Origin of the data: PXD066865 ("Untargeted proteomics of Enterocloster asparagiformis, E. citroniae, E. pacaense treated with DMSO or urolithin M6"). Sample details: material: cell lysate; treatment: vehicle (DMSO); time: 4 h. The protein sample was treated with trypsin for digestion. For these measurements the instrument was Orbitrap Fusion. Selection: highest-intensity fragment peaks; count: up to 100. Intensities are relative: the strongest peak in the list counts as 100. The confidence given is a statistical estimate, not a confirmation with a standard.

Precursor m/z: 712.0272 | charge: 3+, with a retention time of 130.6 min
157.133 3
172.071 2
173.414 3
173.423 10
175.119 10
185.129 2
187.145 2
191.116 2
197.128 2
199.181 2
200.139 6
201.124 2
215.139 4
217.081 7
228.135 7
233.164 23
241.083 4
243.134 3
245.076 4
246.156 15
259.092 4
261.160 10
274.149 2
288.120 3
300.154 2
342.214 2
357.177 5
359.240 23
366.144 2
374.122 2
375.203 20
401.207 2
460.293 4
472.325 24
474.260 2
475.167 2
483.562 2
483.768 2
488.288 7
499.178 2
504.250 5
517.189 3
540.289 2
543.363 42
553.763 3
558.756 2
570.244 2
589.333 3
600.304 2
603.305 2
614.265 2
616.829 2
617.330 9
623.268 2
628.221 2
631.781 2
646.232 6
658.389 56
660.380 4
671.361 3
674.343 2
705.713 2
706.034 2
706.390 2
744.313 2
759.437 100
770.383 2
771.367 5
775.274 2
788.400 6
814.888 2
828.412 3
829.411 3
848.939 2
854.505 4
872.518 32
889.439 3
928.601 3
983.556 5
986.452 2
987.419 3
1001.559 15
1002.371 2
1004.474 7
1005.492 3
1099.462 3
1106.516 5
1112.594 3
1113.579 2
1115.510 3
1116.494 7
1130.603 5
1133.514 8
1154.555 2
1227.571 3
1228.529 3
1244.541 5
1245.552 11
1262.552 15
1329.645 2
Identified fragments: internal AL-28 (157.133) | internal GN (172.071) | y1 (175.119) | internal AL (185.129) | internal LT-28 (187.145) | internal LT-18 (197.128) | internal IN-28 (200.139) | internal LT (215.139) | internal TD (217.081) | internal IN (228.135) | a2 (233.164) | internal EE-18 (241.083) | internal LE (243.134) | internal DE (245.076) | y2 (246.156) | internal EE (259.092) | b2 (261.160) | internal TDA (288.120) | internal LEG (300.154) | y3-17 (342.214) | internal NLE (357.177) | y3 (359.240) | internal DEE (374.122) | b3 (375.203) | a4 (460.293) | y4 (472.325) | internal TDEE (475.167) | b4 (488.288) | y5 (543.363) | a5 (589.333) | b5-17 (600.304) | b5 (617.330) | y6 (658.389) | b6 (674.343) | y7 (759.437) | b7-18 (770.383) | b7-17 (771.367) | b7 (788.400) | y15-18^2 (814.888) | y8-18 (854.505) | y8 (872.518) | b8 (889.439) | y9-18 (983.556) | b9-18 (986.452) | y9 (1001.559) | b9 (1004.474) | y10-18 (1112.594) | y10-17 (1113.579) | b10-18 (1115.510) | b10-17 (1116.494) | y10 (1130.603) | b10 (1133.514) | b11-18 (1244.541) | b11 (1262.552) | y12-17 (1329.645)
Candidate: FINLEGNTDEELTDALIAR (high, 99%)
Elemental formula: C92H148N24O34
Theoretical neutral mass: 2133.0590 Da
Precursor mass error: +0.4 ppm
Share of listed intensity explained: 81%
Backbone bonds with an ion: 17 of 18
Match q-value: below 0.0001
Protein: Iron-containing alcohol dehydrogenase (WMQ36_09375, A0ABV1D474)
Observed mass: 2133.060 Da